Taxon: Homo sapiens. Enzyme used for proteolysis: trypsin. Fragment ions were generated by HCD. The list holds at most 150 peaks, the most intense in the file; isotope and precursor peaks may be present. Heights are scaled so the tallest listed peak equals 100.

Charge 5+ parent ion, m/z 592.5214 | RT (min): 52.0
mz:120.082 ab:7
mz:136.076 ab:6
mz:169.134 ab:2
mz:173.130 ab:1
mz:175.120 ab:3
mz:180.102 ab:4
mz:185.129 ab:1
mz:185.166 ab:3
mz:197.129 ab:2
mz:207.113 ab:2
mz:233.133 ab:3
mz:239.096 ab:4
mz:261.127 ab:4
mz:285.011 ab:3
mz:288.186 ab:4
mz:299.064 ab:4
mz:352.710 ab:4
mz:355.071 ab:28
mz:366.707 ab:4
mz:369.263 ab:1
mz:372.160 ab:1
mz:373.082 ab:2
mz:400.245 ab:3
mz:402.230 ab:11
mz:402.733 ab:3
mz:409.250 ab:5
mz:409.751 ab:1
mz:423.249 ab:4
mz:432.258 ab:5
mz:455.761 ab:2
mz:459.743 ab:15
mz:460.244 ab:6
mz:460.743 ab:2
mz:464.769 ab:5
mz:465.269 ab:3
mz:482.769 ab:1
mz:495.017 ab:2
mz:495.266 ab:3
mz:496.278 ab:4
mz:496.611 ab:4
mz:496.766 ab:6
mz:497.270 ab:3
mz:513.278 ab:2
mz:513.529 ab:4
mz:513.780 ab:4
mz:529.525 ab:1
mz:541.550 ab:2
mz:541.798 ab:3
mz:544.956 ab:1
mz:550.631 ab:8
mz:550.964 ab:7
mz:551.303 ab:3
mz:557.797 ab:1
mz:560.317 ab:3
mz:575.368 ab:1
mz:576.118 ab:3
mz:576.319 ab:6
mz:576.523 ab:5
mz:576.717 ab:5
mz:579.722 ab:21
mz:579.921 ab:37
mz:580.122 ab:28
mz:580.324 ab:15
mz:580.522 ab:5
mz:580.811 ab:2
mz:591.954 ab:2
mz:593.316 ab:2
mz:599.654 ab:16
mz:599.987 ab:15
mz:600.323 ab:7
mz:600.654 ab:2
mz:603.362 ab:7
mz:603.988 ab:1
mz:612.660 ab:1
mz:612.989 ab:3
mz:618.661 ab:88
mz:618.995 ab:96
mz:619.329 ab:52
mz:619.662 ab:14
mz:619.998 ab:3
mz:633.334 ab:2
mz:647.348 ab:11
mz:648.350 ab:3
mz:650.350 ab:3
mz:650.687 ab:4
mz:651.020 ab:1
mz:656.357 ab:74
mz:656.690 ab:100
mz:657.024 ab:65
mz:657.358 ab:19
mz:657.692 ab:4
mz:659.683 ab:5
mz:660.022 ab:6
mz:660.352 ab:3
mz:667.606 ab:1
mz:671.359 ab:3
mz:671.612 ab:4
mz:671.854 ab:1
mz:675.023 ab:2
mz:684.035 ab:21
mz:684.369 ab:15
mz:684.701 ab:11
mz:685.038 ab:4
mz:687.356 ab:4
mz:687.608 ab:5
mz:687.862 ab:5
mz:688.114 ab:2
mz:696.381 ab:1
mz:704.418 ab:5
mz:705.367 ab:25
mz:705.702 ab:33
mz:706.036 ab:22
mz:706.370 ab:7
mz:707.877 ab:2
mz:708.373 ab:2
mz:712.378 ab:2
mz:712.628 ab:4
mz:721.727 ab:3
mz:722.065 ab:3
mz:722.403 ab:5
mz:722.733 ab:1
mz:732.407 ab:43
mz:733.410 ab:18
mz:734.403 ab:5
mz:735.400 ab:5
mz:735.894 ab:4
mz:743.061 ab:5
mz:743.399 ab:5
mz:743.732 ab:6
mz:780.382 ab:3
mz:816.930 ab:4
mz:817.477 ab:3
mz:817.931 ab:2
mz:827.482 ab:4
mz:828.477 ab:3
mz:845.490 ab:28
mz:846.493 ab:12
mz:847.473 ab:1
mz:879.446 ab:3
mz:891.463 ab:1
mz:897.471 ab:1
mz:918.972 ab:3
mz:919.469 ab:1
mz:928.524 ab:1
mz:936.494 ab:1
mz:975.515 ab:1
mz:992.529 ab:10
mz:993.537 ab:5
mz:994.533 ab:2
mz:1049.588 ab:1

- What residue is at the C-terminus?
  Arginine (R).

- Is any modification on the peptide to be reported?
  Yes. On the peptide: oxidation on M8.

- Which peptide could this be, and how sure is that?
  LVRAYELM[Oxidation]LGFYGIRLEDRGTGTVGR
Estimated confidence: almost certain
Runners-up: nothing close

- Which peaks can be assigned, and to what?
  y18³⁺ iso1 (656.69), y17³⁺ iso1 (619.00), y17³⁺ (618.66), y18³⁺ (656.36), y18³⁺ iso2 (657.02), y17³⁺ iso2 (619.33), b6 (732.41), precursor-CH4SO⁵⁺ iso1 (579.92), y19³⁺ iso1 (705.70), precursor-CH4SO⁵⁺ iso2 (580.12), b7 (845.49), y19³⁺ (705.37), y19³⁺ iso2 (706.04), precursor-CH4SO⁵⁺ (579.72), y18³⁺ iso3 (657.36), b6 iso1 (733.41), y16³⁺ (599.65), precursor-CH4SO⁵⁺ iso3 (580.32), y16³⁺ iso1 (599.99), y9²⁺ (459.74), y17³⁺ iso3 (619.66), b7 iso1 (846.49), y7 (647.35), y8²⁺ (402.23), b8 (992.53), y15³⁺ (550.63), y16³⁺ iso2 (600.32), y15³⁺ iso1 (550.96), y19³⁺ iso3 (706.37), b5 (603.36), F immonium (120.08), Y immonium (136.08), y20³⁺ iso2 (743.73), b8²⁺ (496.77), y9²⁺ iso1 (460.24), y14-NH3²⁺ (735.40), y4 (432.26), y20³⁺ iso1 (743.40), b8 iso1 (993.54), y20³⁺ (743.06), b7-H2O (827.48), y14³⁺ (496.28), b7²⁺ (423.25), internal-LM[Oxidation] (261.13), y15-NH3²⁺ (816.93), y14³⁺ iso1 (496.61), b6²⁺ (366.71), b8²⁺ iso1 (497.27), y15³⁺ iso2 (551.30), y12-NH3²⁺ (650.35), y1 (175.12), y7 iso1 (648.35), y8²⁺ iso1 (402.73), y17-NH3²⁺ (918.97), a2 (185.17), internal-LM[Oxidation]-CO (233.13), y16³⁺ iso3 (600.65), y9²⁺ iso2 (460.74), b8 iso2 (994.53), y11²⁺ (580.81), b3 (369.26), b8-CH4SO (928.52), y17-NH3²⁺ iso1 (919.47), a5 (575.37)

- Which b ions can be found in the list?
  b3, b5, b6, b7 and b8.

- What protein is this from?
  Opioid growth factor receptor (OGFR, Q9NZT2), residues 167 to 192.

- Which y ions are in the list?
  y1, y4, y7, y8, y9, y11, y14, y15, y16, y17, y18, y19 and y20.